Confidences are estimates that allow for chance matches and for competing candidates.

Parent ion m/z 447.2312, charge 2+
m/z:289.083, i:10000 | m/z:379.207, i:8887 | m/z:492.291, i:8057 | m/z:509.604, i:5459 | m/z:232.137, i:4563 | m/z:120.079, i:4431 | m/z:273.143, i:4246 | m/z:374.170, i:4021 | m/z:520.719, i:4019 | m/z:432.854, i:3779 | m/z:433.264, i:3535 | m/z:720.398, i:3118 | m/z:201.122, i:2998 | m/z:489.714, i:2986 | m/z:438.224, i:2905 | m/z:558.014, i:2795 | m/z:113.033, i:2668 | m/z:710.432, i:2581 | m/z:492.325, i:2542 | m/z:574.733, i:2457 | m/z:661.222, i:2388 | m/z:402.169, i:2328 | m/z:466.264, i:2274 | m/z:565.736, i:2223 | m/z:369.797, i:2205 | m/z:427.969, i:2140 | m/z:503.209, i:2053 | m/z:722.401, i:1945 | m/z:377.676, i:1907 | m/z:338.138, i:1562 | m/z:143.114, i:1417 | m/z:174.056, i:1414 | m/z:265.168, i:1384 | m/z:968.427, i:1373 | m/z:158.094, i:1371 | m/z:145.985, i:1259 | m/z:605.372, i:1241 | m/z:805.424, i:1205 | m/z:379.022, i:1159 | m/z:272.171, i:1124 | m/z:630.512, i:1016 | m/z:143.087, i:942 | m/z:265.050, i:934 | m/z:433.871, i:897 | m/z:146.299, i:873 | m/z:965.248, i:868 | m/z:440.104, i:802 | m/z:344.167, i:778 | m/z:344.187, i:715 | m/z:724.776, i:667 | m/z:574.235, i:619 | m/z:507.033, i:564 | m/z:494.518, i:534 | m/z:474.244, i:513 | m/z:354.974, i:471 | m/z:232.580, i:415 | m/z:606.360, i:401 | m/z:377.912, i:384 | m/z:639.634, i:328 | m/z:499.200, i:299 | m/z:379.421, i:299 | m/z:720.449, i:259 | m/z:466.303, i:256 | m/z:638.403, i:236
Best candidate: (ac)-MDIIFGR, 50% / (ac)-MDLLFGR, 50%
These differ only by I and L, which have the same mass.
Peak annotations (top candidate): {"232.14": "y2", "379.21": "y3", "492.29": "y4", "605.37": "y5", "720.40": "y6", "174.06": "b1", "289.08": "b2", "402.17": "b3", "158.09": "y1-17", "374.17": "a3", "438.22": "precursor-18^2", "120.08": "imm(F)"}

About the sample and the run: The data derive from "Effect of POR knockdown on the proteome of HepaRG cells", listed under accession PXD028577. Sample: Homo sapiens. Proteomic effects of CRISPR/Cas9-mediated POR knockdown in the human hepatic cell line HepaRG were studied. Two independent POR knockdown lines were compared with a vector control line using label-free LC-MS/MS, with three biological replicates each. Experimental condition: strain: HepaRG; material: differentiated HepaRG cells. The proteins were cleaved with trypsin. Instrument: 6550 iFunnel Q-TOF LC/MS.